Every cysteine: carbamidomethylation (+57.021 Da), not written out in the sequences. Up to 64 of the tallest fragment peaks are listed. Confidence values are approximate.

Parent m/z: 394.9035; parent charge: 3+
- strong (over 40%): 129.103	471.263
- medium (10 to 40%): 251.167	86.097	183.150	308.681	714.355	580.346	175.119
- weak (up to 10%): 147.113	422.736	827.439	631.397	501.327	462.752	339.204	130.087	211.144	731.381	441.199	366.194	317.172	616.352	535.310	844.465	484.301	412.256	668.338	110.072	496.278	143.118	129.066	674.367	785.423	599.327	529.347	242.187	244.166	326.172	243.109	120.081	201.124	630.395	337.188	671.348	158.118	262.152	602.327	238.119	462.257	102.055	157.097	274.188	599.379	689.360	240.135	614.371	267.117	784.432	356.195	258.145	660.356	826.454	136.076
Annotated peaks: nothing assigned
Leading candidate: none found
Neutral mass: 1181.689 Da

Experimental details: Sample source (organism): Borreliella burgdorferi. Conditions of this sample: run type: fraction series; strain: B31-5A4; extract: total proteome, high pH reversed-phase fractionation; fraction: fraction 6.